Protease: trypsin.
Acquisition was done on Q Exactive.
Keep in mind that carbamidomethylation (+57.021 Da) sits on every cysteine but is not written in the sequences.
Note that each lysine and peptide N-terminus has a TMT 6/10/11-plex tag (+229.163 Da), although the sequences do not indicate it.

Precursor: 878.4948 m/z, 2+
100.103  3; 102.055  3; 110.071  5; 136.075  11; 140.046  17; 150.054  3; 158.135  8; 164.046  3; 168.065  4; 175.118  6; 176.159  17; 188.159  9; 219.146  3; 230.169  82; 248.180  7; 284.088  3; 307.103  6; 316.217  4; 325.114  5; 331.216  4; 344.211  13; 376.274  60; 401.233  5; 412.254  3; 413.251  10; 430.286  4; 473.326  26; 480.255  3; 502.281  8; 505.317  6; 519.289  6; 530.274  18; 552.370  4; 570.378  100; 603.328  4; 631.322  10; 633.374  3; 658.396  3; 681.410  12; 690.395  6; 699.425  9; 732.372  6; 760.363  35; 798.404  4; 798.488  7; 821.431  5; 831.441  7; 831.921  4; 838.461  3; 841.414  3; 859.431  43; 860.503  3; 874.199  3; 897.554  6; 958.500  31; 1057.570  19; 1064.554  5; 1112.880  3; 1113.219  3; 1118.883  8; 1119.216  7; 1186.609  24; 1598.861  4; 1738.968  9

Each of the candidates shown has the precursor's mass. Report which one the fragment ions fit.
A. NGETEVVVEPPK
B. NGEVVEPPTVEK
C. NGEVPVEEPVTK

A (NGETEVVVEPPK). b and y ions matched in the spectrum: 15 for A, 5 for B and 4 for C.

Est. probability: 0.99
Annotated peaks: y3 = 570.378, intact tag = 230.169, y1 = 376.274, b6 = 859.431, b5 = 760.363, b7 = 958.500, y2 = 473.326, b9 = 1186.609, b8 = 1057.570, b3 = 530.274, b1 = 344.211, y4-H2O = 681.410, b4 = 631.322, y4 = 699.425, a3 = 502.281, a6 = 831.441, y5 = 798.488, y6 = 897.554, a5 = 732.372, b2 = 401.233, a1 = 316.217, y3-H2O = 552.370, a4 = 603.328, immonium E = 102.055, b6-H2O = 841.414